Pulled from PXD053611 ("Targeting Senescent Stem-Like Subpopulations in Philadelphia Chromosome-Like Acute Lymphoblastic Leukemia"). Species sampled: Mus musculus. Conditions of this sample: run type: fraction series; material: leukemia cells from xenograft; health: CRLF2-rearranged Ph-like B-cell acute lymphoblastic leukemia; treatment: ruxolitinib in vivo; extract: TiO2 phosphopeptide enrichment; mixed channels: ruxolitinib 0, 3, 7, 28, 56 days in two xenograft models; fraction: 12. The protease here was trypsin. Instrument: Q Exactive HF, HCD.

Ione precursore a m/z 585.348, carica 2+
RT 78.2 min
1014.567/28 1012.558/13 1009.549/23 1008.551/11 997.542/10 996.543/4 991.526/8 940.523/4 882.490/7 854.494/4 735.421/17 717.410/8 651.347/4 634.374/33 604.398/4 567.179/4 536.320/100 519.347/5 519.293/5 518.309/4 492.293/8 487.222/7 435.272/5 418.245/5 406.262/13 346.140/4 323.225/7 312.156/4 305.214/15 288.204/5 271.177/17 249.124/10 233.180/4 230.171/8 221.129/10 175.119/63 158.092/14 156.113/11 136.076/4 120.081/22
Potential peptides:
1. [+304.2071]-TLDTFLR 99%
Modified residues: a TMTpro tag on the N-terminus
Molecular formula: C47[13C]7H89N11[15N]2O15
Monoisotopic mass: 1168.6777 Da
Share of listed intensity explained: 69%
Backbone bonds with an ion: 6 of 6
Source protein: Transmembrane protein 209 (Tmem209, Q8BRG8)
Location: 241-247
Species: Mus musculus
Precursor neutral mass: 1168.681 Da
Peak assignments: y4 536.320, y1 175.119, b3 634.374, imm. F 120.081, b4 735.421, y2-NH3 271.177, tag ion 305.214, y1-NH3 158.092, b1 406.262, int(TF) 249.124, int(TF-CO) 221.129, b4-H2O 717.410, b5 882.490, y3-NH3 418.245, y4-NH3 519.293, y2 288.204, y3 435.272, b2 519.347, a5 854.494, y4-H2O 518.309, y5 651.347